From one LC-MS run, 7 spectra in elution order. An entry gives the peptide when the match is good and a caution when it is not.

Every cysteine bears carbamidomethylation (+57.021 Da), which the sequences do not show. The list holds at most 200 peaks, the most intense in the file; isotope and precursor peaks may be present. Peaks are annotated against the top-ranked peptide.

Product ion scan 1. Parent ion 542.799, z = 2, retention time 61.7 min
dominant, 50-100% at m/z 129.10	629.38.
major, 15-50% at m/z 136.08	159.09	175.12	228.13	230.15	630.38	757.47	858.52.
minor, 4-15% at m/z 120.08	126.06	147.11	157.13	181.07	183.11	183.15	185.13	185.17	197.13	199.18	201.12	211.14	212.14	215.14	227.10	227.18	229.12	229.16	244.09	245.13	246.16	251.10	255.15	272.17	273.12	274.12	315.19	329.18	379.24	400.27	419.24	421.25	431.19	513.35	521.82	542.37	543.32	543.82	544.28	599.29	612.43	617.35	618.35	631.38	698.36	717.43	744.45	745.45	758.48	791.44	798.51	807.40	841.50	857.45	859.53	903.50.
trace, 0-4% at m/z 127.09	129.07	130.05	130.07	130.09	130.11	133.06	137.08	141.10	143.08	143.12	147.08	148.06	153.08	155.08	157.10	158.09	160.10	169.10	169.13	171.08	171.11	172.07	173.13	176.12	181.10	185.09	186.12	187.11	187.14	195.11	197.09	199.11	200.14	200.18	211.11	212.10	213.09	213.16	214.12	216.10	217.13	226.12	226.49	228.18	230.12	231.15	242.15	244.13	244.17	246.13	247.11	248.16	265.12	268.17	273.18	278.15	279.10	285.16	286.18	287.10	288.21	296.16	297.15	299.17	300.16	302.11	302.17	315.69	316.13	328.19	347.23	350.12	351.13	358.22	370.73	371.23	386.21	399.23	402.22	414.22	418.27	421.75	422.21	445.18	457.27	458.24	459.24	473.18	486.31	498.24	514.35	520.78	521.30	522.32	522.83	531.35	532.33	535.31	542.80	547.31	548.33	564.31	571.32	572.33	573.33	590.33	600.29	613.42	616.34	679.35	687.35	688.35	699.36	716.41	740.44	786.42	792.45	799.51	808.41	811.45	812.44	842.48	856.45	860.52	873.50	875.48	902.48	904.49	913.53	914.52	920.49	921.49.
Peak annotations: y(1)+ (175.12) | y(2)+ (272.17) | y(3)+ (400.27) | y(4)+ (513.35) | y(6)+ (798.51) | y(7)+ (913.53) | y(7)++ (457.27) | b(2)+ (172.07) | b(3)+ (287.10) | b(4)+ (473.18) | y(1)-NH3+ (158.09) | y(2)-NH3+ (255.15) | a(4)+ (445.18) | p++ (542.80) | immonium W (159.09) | immonium W isotope (160.10) | y(1)+ isotope (176.12) | y(2)+ isotope (273.18) | y(4)+ isotope (514.35) | y(6)+ isotope (799.51)
Likeliest peptide: [+43.0058]-GADWVLKPR
Assignment confidence: 0.35
Alternative assignments: n/a

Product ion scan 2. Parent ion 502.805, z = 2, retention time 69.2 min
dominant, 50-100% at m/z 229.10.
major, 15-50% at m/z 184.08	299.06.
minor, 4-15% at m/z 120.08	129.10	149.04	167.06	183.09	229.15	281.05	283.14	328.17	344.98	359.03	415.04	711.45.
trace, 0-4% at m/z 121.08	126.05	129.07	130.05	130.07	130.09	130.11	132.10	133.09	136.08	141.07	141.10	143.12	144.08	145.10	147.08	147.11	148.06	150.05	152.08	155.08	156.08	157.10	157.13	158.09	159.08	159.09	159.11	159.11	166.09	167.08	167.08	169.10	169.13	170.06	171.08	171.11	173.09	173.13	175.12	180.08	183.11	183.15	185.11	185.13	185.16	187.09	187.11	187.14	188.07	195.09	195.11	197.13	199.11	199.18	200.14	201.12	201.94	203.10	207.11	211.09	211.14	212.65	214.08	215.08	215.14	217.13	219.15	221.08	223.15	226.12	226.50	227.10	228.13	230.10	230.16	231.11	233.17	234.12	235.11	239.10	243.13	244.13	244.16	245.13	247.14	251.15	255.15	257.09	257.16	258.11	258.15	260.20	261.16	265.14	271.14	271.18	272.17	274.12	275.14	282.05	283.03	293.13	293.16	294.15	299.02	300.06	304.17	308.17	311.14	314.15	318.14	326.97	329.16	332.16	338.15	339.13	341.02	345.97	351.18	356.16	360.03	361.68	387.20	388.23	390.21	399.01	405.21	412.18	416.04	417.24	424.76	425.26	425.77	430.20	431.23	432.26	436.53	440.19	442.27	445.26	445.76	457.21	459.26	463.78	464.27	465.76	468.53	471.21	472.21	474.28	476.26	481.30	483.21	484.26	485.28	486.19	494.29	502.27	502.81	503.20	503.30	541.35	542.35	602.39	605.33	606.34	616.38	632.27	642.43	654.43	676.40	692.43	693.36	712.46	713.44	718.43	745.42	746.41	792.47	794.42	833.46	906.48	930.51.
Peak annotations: y(1)+ (175.12) | y(2)+ (272.17) | y(4)+ (442.27) | y(5)+ (541.35) | y(5)++ (271.18) | y(6)+ (654.43) | y(7)+ (711.45) | y(8)++ (424.76) | b(1)+ (157.10) | b(2)+ (294.15) | b(3)+ (351.18) | y(1)-NH3+ (158.09) | y(2)-NH3+ (255.15) | a(1)+ (129.10) | p-NH3++ (494.29) | y(8)++ isotope (425.26) | y(5)+ isotope (542.35) | y(7)+ isotope (712.46)
Likeliest peptide: [+43.0058]-LHGIVGLPR
Assignment confidence: 0.40
Alternative assignments: n/a

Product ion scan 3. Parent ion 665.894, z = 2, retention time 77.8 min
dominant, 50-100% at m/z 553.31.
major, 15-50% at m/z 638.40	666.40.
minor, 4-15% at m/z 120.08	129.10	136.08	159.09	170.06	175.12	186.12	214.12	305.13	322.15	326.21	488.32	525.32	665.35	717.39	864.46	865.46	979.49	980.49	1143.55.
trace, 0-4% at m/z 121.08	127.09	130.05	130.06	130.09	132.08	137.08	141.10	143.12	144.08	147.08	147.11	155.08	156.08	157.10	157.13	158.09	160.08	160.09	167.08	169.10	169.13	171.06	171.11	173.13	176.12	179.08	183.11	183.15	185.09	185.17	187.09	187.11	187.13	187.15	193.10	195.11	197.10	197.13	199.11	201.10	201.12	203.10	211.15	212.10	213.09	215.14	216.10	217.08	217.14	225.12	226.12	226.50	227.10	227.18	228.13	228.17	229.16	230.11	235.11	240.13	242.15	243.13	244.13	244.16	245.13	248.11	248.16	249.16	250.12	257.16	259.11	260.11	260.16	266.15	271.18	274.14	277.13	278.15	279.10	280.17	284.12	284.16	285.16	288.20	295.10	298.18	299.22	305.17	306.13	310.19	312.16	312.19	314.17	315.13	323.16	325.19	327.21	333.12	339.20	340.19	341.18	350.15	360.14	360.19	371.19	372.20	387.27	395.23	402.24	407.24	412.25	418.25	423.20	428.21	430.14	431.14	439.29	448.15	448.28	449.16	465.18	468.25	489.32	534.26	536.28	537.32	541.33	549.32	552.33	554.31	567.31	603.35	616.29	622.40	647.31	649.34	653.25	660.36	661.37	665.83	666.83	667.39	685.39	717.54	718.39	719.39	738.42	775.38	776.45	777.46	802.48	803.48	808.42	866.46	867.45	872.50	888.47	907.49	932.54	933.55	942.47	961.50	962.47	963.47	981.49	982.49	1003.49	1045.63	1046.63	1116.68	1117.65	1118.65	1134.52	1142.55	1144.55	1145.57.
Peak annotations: y(1)+ (147.11) | y(2)+ (248.16) | y(4)+ (448.28) | y(5)+ (549.32) | y(7)+ (776.45) | y(9)+ (932.54) | y(10)+ (1045.63) | y(11)+ (1116.68) | b(2)+ (214.12) | b(3)+ (285.16) | y(1)-H2O+ (129.10) | y(1)-NH3+ (130.09) | a(2)+ (186.12) | a(3)+ (257.16) | a(2)+ isotope (187.13) | y(7)+ isotope (777.46) | y(9)+ isotope (933.55) | y(10)+ isotope (1046.63)
Likeliest peptide: NVALGVNLTSLTK as its M+1 isotope
Assignment confidence: 0.50
Alternative assignments: n/a

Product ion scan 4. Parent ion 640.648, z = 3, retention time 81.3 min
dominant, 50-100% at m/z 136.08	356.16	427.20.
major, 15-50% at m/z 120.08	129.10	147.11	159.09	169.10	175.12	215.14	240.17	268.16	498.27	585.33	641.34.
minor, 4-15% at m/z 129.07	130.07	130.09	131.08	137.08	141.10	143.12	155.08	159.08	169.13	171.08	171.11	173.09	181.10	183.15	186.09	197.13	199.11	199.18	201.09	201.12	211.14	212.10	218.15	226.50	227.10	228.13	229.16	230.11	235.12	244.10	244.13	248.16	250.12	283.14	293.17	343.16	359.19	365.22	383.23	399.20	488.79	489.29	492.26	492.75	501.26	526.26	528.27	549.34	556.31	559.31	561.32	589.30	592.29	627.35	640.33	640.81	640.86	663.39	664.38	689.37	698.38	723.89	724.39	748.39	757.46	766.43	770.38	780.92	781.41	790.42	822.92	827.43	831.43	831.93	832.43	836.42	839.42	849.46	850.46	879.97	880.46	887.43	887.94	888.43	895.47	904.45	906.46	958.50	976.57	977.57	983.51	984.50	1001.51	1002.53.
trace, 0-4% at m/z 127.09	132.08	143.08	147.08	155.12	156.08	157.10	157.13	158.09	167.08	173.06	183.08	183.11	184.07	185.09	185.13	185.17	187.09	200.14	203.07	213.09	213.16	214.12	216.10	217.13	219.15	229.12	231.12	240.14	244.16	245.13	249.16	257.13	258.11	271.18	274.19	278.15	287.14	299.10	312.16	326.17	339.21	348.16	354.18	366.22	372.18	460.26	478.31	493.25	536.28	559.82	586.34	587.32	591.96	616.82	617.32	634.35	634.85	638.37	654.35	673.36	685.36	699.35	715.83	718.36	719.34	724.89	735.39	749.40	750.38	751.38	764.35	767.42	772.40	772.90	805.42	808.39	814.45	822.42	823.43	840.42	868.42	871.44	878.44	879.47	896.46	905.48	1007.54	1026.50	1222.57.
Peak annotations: y(1)+ (175.12) | y(2)+ (274.19) | y(3)+ (460.26) | y(4)+ (561.32) | y(5)+ (689.37) | y(6)+ (790.42) | y(7)+ (904.45) | y(8)+ (1001.51) | y(8)++ (501.26) | b(2)+ (201.09) | b(3)+ (348.16) | y(1)-NH3+ (158.09) | y(6)-H2O+ (772.40) | y(7)-NH3+ (887.43) | y(8)-H2O+ (983.51) | y(8)-NH3+ (984.50) | y(8)-H2O++ (492.26) | y(8)-NH3++ (492.75) | y(9)-NH3++ (528.27) | y(11)-NH3++ (592.29) | b(2)-H2O+ (183.08) | a(2)+ (173.09) | immonium F (120.08) | immonium W (159.09) | y(8)-NH3++ isotope (493.25) | y(7)-NH3+ isotope (888.43)
Likeliest peptide: EAFWQGAGAPNTQTWVR as its M+1 isotope
Assignment confidence: 0.85
Alternative assignments: n/a
Share of listed intensity explained: 14%
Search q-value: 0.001
Order not shown by the fragments: E1-A2, W4-A9

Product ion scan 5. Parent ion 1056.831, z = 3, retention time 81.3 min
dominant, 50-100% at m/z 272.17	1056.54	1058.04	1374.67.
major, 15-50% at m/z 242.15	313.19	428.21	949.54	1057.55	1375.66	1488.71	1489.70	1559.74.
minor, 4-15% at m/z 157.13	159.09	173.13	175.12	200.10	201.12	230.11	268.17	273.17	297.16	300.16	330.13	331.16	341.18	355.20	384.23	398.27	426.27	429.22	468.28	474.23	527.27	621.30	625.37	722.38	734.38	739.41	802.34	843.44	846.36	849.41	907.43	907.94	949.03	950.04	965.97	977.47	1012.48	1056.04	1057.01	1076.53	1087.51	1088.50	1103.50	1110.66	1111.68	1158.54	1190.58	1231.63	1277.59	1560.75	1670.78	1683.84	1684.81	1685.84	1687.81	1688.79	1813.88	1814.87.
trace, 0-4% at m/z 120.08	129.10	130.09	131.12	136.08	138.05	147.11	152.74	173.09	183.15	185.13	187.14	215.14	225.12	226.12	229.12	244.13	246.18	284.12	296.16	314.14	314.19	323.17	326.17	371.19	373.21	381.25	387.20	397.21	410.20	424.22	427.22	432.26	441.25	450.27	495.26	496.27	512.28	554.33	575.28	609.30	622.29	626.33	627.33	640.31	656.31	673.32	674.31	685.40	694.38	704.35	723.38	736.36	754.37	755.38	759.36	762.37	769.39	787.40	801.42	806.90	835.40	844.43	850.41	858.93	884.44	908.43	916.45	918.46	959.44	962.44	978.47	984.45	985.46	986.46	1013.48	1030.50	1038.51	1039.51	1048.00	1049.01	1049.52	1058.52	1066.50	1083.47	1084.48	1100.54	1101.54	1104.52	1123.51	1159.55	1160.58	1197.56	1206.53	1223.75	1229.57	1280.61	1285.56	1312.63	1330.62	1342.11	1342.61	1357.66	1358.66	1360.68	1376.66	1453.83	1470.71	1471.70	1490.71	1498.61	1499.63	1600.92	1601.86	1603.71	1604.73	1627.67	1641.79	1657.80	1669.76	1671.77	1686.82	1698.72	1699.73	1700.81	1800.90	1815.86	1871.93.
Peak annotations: y(1)+ (147.11) | y(6)+ (846.36) | y(7)+ (959.44) | y(9)+ (1087.51) | y(10)+ (1158.54) | y(11)+ (1229.57) | y(12)+ (1330.62) | y(14)+ (1488.71) | y(15)+ (1603.71) | y(17)+ (1813.88) | y(17)++ (907.43) | y(20)++ (1066.50) | y(21)++ (1123.51) | b(2)+ (201.12) | b(4)+ (373.21) | y(1)-H2O+ (129.10) | y(1)-NH3+ (130.09) | y(8)-H2O+ (1012.48) | y(12)-H2O+ (1312.63) | y(14)-H2O+ (1470.71) | y(19)-H2O++ (977.47) | b(4)-H2O+ (355.20) | b(5)-H2O+ (468.28) | a(2)+ (173.13) | immonium Y (136.08) | y(8)-H2O+ isotope (1013.48) | y(10)+ isotope (1159.55) | y(14)-H2O+ isotope (1471.70) | y(17)+ isotope (1814.87) | y(17)+ 2nd isotope (1815.86)
Likeliest peptide: TVATILCYNCGTPIDGTTAAGAICHECIK as its M+1 isotope
Assignment confidence: 0.85
Alternative assignments: TVATILCYN[+0.9840]CGTPIDGTTAAGAICHECIK - 0.05
A deamidated peptide is hard to tell from a heavier isotope of the unmodified one.
Share of listed intensity explained: 13%
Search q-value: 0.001
Order not shown by the fragments: T1-V2, A3-T4, I5-Y8, C10-T12, P13-I14, G16-T17, G21-A22, C24-I28

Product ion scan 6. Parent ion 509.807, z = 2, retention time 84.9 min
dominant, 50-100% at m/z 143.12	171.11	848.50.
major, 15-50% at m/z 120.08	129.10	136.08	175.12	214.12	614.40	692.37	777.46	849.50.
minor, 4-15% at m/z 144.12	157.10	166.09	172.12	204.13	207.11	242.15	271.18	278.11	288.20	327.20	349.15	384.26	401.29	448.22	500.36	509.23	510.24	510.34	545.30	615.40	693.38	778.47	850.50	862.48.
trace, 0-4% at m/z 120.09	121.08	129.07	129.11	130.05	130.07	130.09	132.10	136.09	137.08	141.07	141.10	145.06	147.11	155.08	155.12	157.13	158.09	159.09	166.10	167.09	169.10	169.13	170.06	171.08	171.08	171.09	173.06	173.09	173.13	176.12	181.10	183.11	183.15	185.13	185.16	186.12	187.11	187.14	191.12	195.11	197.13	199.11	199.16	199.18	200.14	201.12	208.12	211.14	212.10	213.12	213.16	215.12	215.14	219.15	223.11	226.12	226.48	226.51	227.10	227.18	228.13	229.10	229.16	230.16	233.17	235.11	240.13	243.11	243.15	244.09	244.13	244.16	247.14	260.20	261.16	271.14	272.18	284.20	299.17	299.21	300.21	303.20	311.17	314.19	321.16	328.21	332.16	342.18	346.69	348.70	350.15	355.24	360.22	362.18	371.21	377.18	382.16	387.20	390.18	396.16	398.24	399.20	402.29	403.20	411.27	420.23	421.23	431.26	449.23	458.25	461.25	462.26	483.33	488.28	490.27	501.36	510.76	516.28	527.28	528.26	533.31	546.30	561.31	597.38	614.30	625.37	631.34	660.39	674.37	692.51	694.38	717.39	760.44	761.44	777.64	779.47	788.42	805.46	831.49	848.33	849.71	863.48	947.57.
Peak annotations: y(1)+ (175.12) | y(2)+ (288.20) | y(3)+ (401.29) | y(4)+ (500.36) | y(5)+ (614.40) | y(6)+ (777.46) | y(7)+ (848.50) | y(8)+ (947.57) | b(2)+ (171.11) | b(3)+ (242.15) | y(1)-NH3+ (158.09) | y(2)-NH3+ (271.18) | y(3)-NH3+ (384.26) | y(4)-NH3+ (483.33) | y(5)-NH3+ (597.38) | y(6)-NH3+ (760.44) | a(2)+ (143.12) | int. VL-CO (185.16) | int. NV-CO (186.12) | int. LL-CO (199.18) | int. AY-CO (207.11) | int. VL (213.16) | int. NV (214.12) | int. LL (227.18) | int. AY (235.11) | int. YN (278.11) | int. NVL (327.20) | int. AYN (349.15) | int. YNV (377.18) | int. VAYN (448.22) | immonium R (129.11) | immonium Y (136.08) | immonium Y isotope (137.08) | a(2)+ isotope (144.12) | b(2)+ isotope (172.12) | y(1)+ isotope (176.12) | int. AY-CO isotope (208.12) | int. NV isotope (215.12) | b(3)+ isotope (243.15) | y(2)-NH3+ isotope (272.18) | int. NVL isotope (328.21) | int. AYN isotope (350.15) | y(3)+ isotope (402.29) | int. VAYN isotope (449.23) | y(4)+ isotope (501.36) | y(5)+ isotope (615.40) | y(6)-NH3+ isotope (761.44) | y(6)+ isotope (778.47) | y(6)+ 2nd isotope (779.47) | y(7)+ isotope (849.50) | y(7)+ 2nd isotope (850.50)
Likeliest peptide: AVAYNVLLR
Assignment confidence: 0.99
Alternative assignments: n/a
Share of listed intensity explained: 66%
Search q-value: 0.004
Order not shown by the fragments: none

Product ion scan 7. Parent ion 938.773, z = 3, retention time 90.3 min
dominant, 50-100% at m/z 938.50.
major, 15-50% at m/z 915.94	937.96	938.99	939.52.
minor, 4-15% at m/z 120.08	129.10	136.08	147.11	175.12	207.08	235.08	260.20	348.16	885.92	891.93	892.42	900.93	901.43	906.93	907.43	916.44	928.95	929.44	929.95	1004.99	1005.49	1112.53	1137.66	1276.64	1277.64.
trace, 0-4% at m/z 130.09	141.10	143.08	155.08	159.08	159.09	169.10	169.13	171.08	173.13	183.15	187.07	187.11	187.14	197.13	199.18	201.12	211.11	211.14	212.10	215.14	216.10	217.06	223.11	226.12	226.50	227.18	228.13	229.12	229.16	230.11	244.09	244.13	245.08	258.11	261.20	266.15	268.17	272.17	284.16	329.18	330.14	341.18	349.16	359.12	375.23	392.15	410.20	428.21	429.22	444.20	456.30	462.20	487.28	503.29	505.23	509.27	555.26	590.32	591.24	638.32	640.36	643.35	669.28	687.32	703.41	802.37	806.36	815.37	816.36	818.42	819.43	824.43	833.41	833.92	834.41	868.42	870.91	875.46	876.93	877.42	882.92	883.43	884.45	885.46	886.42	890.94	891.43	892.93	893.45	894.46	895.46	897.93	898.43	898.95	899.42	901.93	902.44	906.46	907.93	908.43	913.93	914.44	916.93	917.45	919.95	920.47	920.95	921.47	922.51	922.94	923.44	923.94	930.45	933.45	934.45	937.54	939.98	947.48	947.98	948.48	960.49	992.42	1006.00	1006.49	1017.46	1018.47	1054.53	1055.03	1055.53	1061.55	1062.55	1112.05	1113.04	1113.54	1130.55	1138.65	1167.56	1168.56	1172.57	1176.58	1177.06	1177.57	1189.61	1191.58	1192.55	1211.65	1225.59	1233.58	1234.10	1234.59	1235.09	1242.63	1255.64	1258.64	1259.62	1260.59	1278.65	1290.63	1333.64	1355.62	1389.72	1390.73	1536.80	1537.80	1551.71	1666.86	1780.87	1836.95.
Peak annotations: y(1)+ (147.11) | y(2)+ (260.20) | y(3)+ (375.23) | y(5)+ (503.29) | y(6)+ (590.32) | y(7)+ (703.41) | y(8)+ (818.42) | y(9)+ (933.45) | y(10)+ (1061.55) | y(11)+ (1189.61) | y(12)+ (1276.64) | y(13)+ (1389.72) | y(14)+ (1536.80) | y(15)++ (833.41) | y(16)+ (1780.87) | y(16)++ (890.94) | y(17)++ (947.48) | y(18)++ (1004.99) | y(19)++ (1054.53) | y(20)++ (1112.05) | y(22)++ (1233.58) | y(24)++ (1333.64) | b(2)+ (235.08) | b(3)+ (348.16) | b(4)+ (462.20) | b(5)+ (591.24) | y(1)-H2O+ (129.10) | y(1)-NH3+ (130.09) | y(11)-NH3+ (1172.57) | y(12)-H2O+ (1258.64) | y(12)-NH3+ (1259.62) | y(15)-H2O++ (824.43) | y(21)-H2O++ (1167.56) | b(2)-CH4SO+ (171.08) | b(2)-H2O+ (217.06) | b(3)-CH4SO+ (284.16) | b(3)-H2O+ (330.14) | a(2)+ (207.08) | int. SGA (216.10) | int. GAD (244.09) | int. ISQ (329.18) | int. DEF (392.15) | int. LDEF (505.23) | immonium F (120.08) | y(2)+ isotope (261.20) | b(3)+ isotope (349.16) | y(8)+ isotope (819.43) | y(15)++ isotope (833.92) | y(16)++ isotope (891.43) | y(16)++ 2nd isotope (891.93) | y(16)++ 3rd isotope (892.42) | y(9)+ isotope (934.45) | y(17)++ isotope (947.98) | y(17)++ 2nd isotope (948.48) | y(18)++ isotope (1005.49) | y(18)++ 2nd isotope (1006.00) | y(18)++ 3rd isotope (1006.49) | y(19)++ isotope (1055.03) | y(19)++ 2nd isotope (1055.53) | y(10)+ isotope (1062.55) | y(12)+ isotope (1277.64) | y(12)+ 2nd isotope (1278.65) | y(13)+ isotope (1390.73) | y(14)+ isotope (1537.80)
Likeliest peptide: M[+15.9949]SLNEDVDLDEFISQKDDLSGADIK as its M+1 isotope
Assignment confidence: 0.98
Alternative assignments: n/a
Share of listed intensity explained: 27%
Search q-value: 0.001
Order not shown by the fragments: G21-A22

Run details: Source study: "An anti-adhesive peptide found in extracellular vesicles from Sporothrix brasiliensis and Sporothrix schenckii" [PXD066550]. The origin of the sample is Sporothrix sp. Extracellular vesicles were isolated from two sporotrichosis agents, Sporothrix brasiliensis and Sporothrix schenckii, grown on solid medium, and their protein cargo was characterised by label-free proteomics to find shared and species-specific components. Three biological replicates per species were run, mostly in technical duplicate. Proteins were digested with trypsin. MS/MS on Orbitrap Exploris 480, fragmentation by HCD.